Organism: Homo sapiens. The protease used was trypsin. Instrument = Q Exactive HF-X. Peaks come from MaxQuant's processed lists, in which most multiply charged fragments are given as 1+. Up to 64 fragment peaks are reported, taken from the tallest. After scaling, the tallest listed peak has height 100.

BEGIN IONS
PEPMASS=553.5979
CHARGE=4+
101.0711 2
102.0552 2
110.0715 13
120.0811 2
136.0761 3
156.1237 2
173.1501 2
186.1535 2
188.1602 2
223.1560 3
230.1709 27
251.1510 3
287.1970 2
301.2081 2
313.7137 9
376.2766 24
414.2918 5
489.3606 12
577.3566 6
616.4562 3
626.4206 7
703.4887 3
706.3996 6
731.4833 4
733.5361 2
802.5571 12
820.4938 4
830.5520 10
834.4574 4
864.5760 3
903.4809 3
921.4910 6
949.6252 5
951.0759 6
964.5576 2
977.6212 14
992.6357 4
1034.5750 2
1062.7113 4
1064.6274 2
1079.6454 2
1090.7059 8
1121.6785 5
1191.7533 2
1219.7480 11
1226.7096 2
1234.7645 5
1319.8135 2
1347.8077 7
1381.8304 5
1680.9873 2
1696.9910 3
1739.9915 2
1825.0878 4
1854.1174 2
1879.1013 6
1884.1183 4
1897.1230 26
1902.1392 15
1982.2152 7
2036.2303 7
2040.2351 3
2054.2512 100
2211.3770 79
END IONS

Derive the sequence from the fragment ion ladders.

Converting the precursor at m/z 553.5979 (4+) to neutral mass gives 2210.362 Da.

The y-ion series, read from the C-terminus, with a start of 19.018 (water plus a proton):
y1 376.2766: +357.2588 = K(+229.16)
y2 733.5361: +357.2595 = K(+229.16)
y3 864.5760: +131.0399 = M
y4 992.6357: +128.0597 = Q
y5 1121.6785: +129.0428 = E
y6 1234.7645: +113.0860 = L/I
y7 1381.8304: +147.0659 = F
Subtract the last y ion from the whole peptide (MH+): 829.54 = an open gap

b ions in order from the N-terminus, measured from a proton (1.007):
b? 731.4833: +730.4760 = an open gap
b? 830.5520: +99.0687 = V
b? 977.6212: +147.0692 = F
b? 1090.7059: +113.0847 = L/I
b? 1219.7480: +129.0421 = E
b? 1347.8077: +128.0597 = Q
How far from the last b ion to MH+ minus water? 845.55 = an open gap

Result: <gap 730.4760>VFLEQMK(+229.16)K(+229.16), incomplete where a mass is shown. I and L are not distinguished.

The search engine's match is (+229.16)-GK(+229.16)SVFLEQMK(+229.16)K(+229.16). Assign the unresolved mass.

- (+229.16)-GK(+229.16)S: calculated 730.474, observed 730.4760
Peptide mass: 2210.363 Da (calculated).

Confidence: 0.99
Matched peaks: imm. Q (101.0711) | imm. E (102.0552) | imm. F (120.0811) | tag ion (230.1709) | y1 (376.2766) | a2 (616.4562) | a3 (703.4887) | b3 (731.4833) | y2 (733.5361) | a4 (802.5571) | b4 (830.5520) | y3 (864.5760) | a5 (949.6252) | b5 (977.6212) | y4 (992.6357) | a6 (1062.7113) | b6 (1090.7059) | y5 (1121.6785) | a7 (1191.7533) | b7 (1219.7480) | y6 (1234.7645) | a8 (1319.8135) | b8 (1347.8077) | y7 (1381.8304) | parent (2211.3770)